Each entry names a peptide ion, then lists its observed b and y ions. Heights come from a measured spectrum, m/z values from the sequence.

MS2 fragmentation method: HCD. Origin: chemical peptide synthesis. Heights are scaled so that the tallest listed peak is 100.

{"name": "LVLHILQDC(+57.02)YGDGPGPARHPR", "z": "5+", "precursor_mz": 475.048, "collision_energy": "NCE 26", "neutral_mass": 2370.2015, "masses": [175.119, 213.160, 272.172, 296.503, 315.511, 326.244, 345.239, 353.853, 367.214, 372.860, 395.725, 409.231, 409.268, 427.215, 444.252, 463.303, 466.782, 472.762, 480.558, 530.276, 546.797, 558.786, 576.387, 628.329, 640.318, 656.840, 689.471, 720.333, 817.529, 932.556, 1092.587], "heights": [3, 11, 4, 13, 7, 1, 1, 1, 7, 1, 20, 3, 6, 2, 39, 6, 17, 100, 1, 45, 9, 100, 10, 1, 22, 1, 12, 1, 9, 11, 3], "ion": ["y1+", "b2+", "y2+", "y8+++", "y9+++", "b3+", "b6++", "y10+++", "y6++", "y11+++", "y7++", "y3+", "b7++", "y12+++", "y8++", "b4+", "b8++", "y9++", "y13+++", "y10++", "b9++", "y11++", "b5+", "b10++", "y12++", "b11++", "b6+", "y13++", "b7+", "b8+", "b9+"]}

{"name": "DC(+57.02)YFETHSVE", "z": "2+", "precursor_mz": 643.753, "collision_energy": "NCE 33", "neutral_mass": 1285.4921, "masses": [148.060, 247.129, 276.065, 334.161, 439.128, 471.220, 477.177, 520.693, 572.267, 586.197, 701.310, 715.239, 848.378, 953.346, 1011.442, 1040.378], "heights": [20, 3, 100, 1, 13, 27, 1, 1, 18, 1, 22, 1, 26, 1, 20, 4], "ion": ["y1+", "y2+", "b2+", "y3+", "b3+", "y4+", "b7++", "b8++", "y5+", "b4+", "y6+", "b5+", "y7+", "b7+", "y8+", "b8+"]}

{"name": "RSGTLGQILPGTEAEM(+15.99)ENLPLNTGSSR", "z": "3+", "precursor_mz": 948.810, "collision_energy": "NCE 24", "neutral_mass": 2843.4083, "masses": [175.119, 244.140, 262.151, 349.183, 350.690, 402.210, 406.204, 407.233, 416.220, 463.775, 472.762, 507.252, 515.294, 572.315, 591.336, 594.304, 621.295, 655.857, 667.822, 691.375, 700.374, 734.379, 755.897, 767.862, 813.458, 829.414, 831.432, 893.936, 926.542, 944.516, 950.957, 959.944, 1007.499, 1016.486, 1056.026, 1058.559, 1080.616, 1112.568, 1169.589, 1181.664, 1187.601, 1220.113, 1310.706, 1334.637, 1335.656, 1381.743, 1463.679, 1510.786, 1534.717, 1900.907, 1918.881], "heights": [2, 1, 4, 2, 2, 1, 10, 5, 15, 3, 4, 9, 3, 1, 1, 1, 11, 1, 3, 2, 9, 3, 4, 1, 23, 5, 100, 5, 75, 9, 16, 29, 35, 6, 1, 10, 2, 1, 2, 3, 5, 1, 3, 3, 2, 3, 2, 3, 2, 1, 2], "ion": ["y1+", "b2+", "y2+", "y3+", "b7++", "b4+", "y4+", "b8++", "y8++", "b9++", "y9++", "y5+", "b5+", "b6+", "b12++", "y11++", "y6+", "b13++", "y12++", "b14++", "b7+", "y7+", "b15++", "y14++", "b8+", "b16++", "y8+", "b17++", "b9+", "y9+", "b18++", "y18++", "b19++", "y19++", "b20++", "y10+", "b11+", "b21++", "b22++", "b12+", "y11+", "b23++", "b13+", "y12+", "b26++", "b14+", "y13+", "b15+", "y14+", "b18+", "y18+"]}

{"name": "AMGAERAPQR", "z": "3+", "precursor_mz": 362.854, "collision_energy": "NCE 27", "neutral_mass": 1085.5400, "masses": [175.119, 200.619, 203.085, 260.106, 303.178, 314.188, 378.709, 400.230, 414.228, 442.738, 471.267, 508.259, 616.287], "heights": [4, 1, 3, 1, 1, 3, 1, 3, 3, 100, 3, 22, 1], "ion": ["y1+", "y3++", "b2+", "b3+", "y2+", "y5++", "y6++", "y3+", "y7++", "y8++", "y4+", "y9++", "b6+"]}

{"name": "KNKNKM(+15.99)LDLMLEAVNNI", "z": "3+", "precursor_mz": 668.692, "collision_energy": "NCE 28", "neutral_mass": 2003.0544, "masses": [132.102, 246.145, 360.188, 551.308, 616.828, 673.370, 737.891, 773.410, 822.944, 879.966, 881.466, 936.987, 938.487], "heights": [20, 28, 10, 4, 14, 21, 45, 100, 53, 27, 5, 20, 9], "ion": ["y1+", "y2+", "y3+", "b9++", "b10++", "b11++", "b12++", "b13++", "b14++", "b15++", "y15++", "b16++", "y16++"]}

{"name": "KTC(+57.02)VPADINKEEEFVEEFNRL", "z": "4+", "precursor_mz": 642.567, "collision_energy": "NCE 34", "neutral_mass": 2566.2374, "masses": [132.102, 230.150, 245.128, 275.161, 288.203, 293.655, 329.173, 339.682, 386.687, 390.181, 402.246, 404.203, 453.738, 489.249, 527.272, 549.314, 564.298, 586.302, 628.819, 657.339, 678.357, 693.340, 757.861, 772.366, 784.883, 807.400, 831.396, 880.930, 885.450, 898.447, 906.468, 999.493, 1053.536, 1127.588, 1256.630], "heights": [16, 6, 2, 9, 10, 2, 1, 1, 2, 6, 38, 2, 2, 66, 1, 73, 3, 4, 8, 9, 75, 15, 41, 21, 2, 100, 20, 5, 11, 3, 10, 9, 1, 2, 1], "ion": ["y1+", "b2+", "b4++", "y4++", "y2+", "b5++", "b6++", "y5++", "b7++", "b3+", "y3+", "y6++", "y7++", "b4+", "y8++", "y4+", "b10++", "b5+", "b11++", "b6+", "y5+", "b12++", "b13++", "b7+", "y12++", "y6+", "b14++", "b15++", "b8+", "y14++", "y7+", "b9+", "y8+", "b10+", "b11+"]}

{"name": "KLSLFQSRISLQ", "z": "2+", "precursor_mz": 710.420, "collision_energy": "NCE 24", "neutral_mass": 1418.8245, "masses": [147.076, 242.186, 260.160, 329.218, 442.302, 589.371, 637.385, 646.372, 703.410, 978.537, 1091.621, 1178.653, 1291.737], "heights": [100, 15, 16, 5, 8, 18, 43, 7, 14, 22, 6, 45, 14], "ion": ["y1+", "b2+", "y2+", "b3+", "b4+", "b5+", "b11++", "y11++", "y6+", "y8+", "y9+", "y10+", "y11+"]}

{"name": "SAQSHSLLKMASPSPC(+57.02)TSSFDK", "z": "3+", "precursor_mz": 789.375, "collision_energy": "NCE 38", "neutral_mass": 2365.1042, "masses": [147.113, 159.076, 262.140, 287.135, 409.208, 471.205, 496.240, 511.226, 583.272, 598.258, 684.320, 711.342, 824.426, 844.351, 941.403, 1028.435, 1125.488, 1212.520, 1283.557], "heights": [27, 26, 28, 12, 16, 29, 30, 21, 32, 53, 27, 58, 63, 30, 100, 34, 43, 20, 9], "ion": ["y1+", "b2+", "y2+", "b3+", "y3+", "y8++", "y4+", "b5+", "y5+", "b6+", "y6+", "b7+", "b8+", "y7+", "y8+", "y9+", "y10+", "y11+", "y12+"]}

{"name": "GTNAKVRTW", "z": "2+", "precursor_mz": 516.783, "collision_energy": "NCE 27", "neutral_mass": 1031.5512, "masses": [159.076, 205.097, 273.119, 306.145, 344.156, 345.208, 380.727, 414.738, 437.748, 462.246, 488.272, 561.314, 571.320, 689.409, 727.421, 760.446, 874.489], "heights": [19, 31, 20, 11, 26, 10, 100, 17, 65, 38, 12, 92, 11, 81, 7, 51, 21], "ion": ["b2+", "y1+", "b3+", "y2+", "b4+", "y5++", "y6++", "b8++", "y7++", "y3+", "y8++", "y4+", "b6+", "y5+", "b7+", "y6+", "y7+"]}

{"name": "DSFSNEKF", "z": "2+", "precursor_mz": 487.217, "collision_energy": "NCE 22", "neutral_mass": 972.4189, "masses": [166.086, 203.066, 294.181, 312.653, 350.135, 386.187, 404.677, 423.224, 429.703, 437.167, 537.267, 551.210, 624.299, 680.252, 771.367, 808.347, 858.399], "heights": [43, 57, 14, 1, 8, 63, 4, 8, 12, 7, 23, 2, 100, 10, 78, 8, 2], "ion": ["y1+", "b2+", "y2+", "y5++", "b3+", "y6++", "b7++", "y3+", "y7++", "b4+", "y4+", "b5+", "y5+", "b6+", "y6+", "b7+", "y7+"]}

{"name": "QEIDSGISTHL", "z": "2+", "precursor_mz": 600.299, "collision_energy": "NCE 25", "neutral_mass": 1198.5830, "masses": [132.102, 258.108, 269.161, 370.208, 457.241, 471.748, 570.325, 627.346, 714.378, 829.405, 942.489], "heights": [8, 49, 16, 10, 74, 19, 16, 52, 67, 100, 60], "ion": ["y1+", "b2+", "y2+", "y3+", "y4+", "y9++", "y5+", "y6+", "y7+", "y8+", "y9+"]}

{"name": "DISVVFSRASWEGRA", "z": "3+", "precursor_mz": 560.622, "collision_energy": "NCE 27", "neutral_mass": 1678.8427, "masses": [229.118, 303.178, 316.150, 415.219, 510.254, 514.287, 583.789, 633.323, 682.857, 726.373, 748.388], "heights": [17, 2, 5, 3, 5, 3, 20, 42, 16, 100, 3], "ion": ["b2+", "y3+", "b3+", "b4+", "y9++", "b5+", "y10++", "y11++", "y12++", "y13++", "b7+"]}

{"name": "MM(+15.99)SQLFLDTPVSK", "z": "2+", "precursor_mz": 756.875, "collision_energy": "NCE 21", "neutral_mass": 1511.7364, "masses": [147.113, 234.145, 279.083, 333.213, 366.115, 430.266, 494.174, 531.314, 607.258, 646.341, 691.355, 754.326, 759.425, 867.410, 906.493, 982.437, 1019.577, 1083.485, 1147.636, 1234.668, 1279.606, 1366.638, 1381.703], "heights": [8, 20, 71, 3, 14, 53, 27, 33, 40, 41, 25, 25, 55, 18, 89, 18, 49, 22, 15, 100, 8, 4, 3], "ion": ["y1+", "y2+", "b2+", "y3+", "b3+", "y4+", "b4+", "y5+", "b5+", "y6+", "y12++", "b6+", "y7+", "b7+", "y8+", "b8+", "y9+", "b9+", "y10+", "y11+", "b11+", "b12+", "y12+"]}

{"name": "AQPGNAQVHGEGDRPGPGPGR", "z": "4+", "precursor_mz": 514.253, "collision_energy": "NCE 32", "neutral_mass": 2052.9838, "masses": [175.119, 200.103, 397.225, 430.210, 468.220, 483.249, 529.598, 547.771, 567.612, 576.281, 586.619, 618.970, 637.342, 644.811, 694.345, 758.374, 793.443, 793.893, 850.914, 879.425], "heights": [3, 19, 7, 5, 4, 5, 4, 3, 6, 21, 25, 100, 4, 25, 18, 12, 2, 9, 2, 9], "ion": ["y1+", "b2+", "y8++", "y13+++", "b5+", "y10++", "y16+++", "y11++", "y17+++", "y12++", "y18+++", "y19+++", "y7+", "y13++", "y14++", "y15++", "y8+", "y16++", "y17++", "y18++"]}